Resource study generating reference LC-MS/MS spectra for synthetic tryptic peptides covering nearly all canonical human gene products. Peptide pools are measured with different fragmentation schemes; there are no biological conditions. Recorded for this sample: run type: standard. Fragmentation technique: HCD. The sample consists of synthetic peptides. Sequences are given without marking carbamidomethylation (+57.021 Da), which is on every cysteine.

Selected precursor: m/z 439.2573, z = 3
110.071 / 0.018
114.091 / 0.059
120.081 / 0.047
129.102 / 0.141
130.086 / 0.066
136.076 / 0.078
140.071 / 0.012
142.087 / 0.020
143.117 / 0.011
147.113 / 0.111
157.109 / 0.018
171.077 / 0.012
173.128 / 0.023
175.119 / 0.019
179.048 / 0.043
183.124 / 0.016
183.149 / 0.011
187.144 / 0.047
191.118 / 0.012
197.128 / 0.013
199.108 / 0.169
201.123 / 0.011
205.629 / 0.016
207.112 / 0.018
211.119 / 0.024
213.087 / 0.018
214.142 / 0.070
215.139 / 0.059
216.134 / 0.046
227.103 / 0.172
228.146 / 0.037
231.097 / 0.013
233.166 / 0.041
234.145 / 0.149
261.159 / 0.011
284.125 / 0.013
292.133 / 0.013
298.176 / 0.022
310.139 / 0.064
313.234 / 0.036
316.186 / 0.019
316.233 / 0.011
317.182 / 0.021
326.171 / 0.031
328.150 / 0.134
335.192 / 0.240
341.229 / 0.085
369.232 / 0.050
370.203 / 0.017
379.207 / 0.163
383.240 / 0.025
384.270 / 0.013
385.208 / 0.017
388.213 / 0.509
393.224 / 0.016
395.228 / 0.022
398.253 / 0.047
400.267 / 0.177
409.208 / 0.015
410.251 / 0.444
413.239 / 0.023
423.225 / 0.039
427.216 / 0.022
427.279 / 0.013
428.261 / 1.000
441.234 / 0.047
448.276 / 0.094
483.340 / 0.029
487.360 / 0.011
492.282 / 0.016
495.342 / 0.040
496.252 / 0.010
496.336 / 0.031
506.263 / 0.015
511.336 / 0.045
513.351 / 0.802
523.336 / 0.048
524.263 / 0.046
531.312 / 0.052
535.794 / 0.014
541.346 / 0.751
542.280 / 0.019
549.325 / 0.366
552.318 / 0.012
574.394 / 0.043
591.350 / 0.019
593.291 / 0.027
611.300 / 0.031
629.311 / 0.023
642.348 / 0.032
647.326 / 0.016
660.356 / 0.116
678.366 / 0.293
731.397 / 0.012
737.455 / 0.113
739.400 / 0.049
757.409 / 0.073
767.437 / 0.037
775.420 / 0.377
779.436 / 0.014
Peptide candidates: {"RALSLPETLTSK": "99%"}
Calculated monoisotopic mass: 1314.7507 Da; Share of listed intensity explained: 83%; Bond coverage: 10 of 11; Precursor neutral mass: 1314.750 Da
Ion assignments: 147.113 [y1 +K] | 234.145 [y2 +S] | 335.192 [y3 +T] | 448.276 [y4 +L] | 549.325 [y5 +T] | 678.366 [y6 +E] | 775.420 [y7 +P] | 388.213 [y7 2+] | 228.146 [b2 +RA] | 341.229 [b3 +L] | 428.261 [b4 +S] | 541.346 [b5 +L] | 767.437 [b7 +PE] | 129.102 [y1-H2O] | 130.086 [y1-NH3] | 216.134 [y2-H2O] | 317.182 [y3-H2O] | 531.312 [y5-H2O] | 660.356 [y6-H2O] | 757.409 [y7-H2O] | 379.207 [y7-H2O 2+] | 211.119 [b2-NH3] | 410.251 [b4-H2O] | 205.629 [b4-H2O 2+] | 523.336 [b5-H2O] | 313.234 [a3] | 400.267 [a4] | 513.351 [a5] | 173.128 [LS-CO internal] | 187.144 [TL-CO internal] | 197.128 [TL-H2O internal] | 199.108 [PE-CO internal] | 201.123 [LS internal] | 213.087 [ET-H2O internal] | 215.139 [TL internal] | 227.103 [PE internal] | 231.097 [ET internal] | 298.176 [SLP internal] | 310.139 [PET-H2O internal] | 316.186 [TLT internal] | 328.150 [PET internal] | 427.216 [SLPE internal] | 441.234 [LPET internal] | 542.280 [PETLT internal] | 629.311 [PETLTS internal]